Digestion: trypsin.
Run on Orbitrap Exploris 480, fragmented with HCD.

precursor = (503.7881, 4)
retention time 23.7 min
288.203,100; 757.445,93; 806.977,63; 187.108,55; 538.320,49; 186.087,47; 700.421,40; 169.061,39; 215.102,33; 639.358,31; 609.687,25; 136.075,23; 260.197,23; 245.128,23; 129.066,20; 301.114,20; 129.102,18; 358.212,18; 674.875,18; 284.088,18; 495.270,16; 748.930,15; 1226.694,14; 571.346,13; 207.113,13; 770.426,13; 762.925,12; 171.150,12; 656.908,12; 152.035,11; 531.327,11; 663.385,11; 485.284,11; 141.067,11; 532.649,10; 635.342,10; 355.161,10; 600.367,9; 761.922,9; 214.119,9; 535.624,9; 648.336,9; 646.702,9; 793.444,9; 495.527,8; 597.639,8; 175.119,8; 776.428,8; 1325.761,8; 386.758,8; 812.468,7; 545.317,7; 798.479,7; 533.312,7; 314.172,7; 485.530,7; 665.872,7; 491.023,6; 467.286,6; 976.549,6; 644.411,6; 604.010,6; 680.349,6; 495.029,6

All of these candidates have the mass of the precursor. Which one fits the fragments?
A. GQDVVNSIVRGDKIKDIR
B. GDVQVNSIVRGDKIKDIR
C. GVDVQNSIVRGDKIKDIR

Option: A; peptide: GQDVVNSIVRGDKIKDIR. Totals of matched b and y ions: 16 for A, 12 for B and 10 for C.

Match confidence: secure
Peak assignments: 175.119 -> y1, 288.203 -> y2, 531.327 -> y4, 644.411 -> y5, 386.758 -> y6^2, 600.367 -> y10^2, 656.908 -> y11^2, 700.421 -> y12^2, 467.286 -> y12^3, 757.445 -> y13^2, 806.977 -> y14^2, 538.320 -> y14^3, 571.346 -> y15^3, 609.687 -> y16^3, 186.087 -> b2, 301.114 -> b3, 748.930 -> y13-NH3^2, 798.479 -> y14-NH3^2, 169.061 -> b2-NH3, 284.088 -> b3-NH3, 187.108 -> DV-CO internal, 214.119 -> VN internal, 215.102 -> DV internal, 314.172 -> DVV internal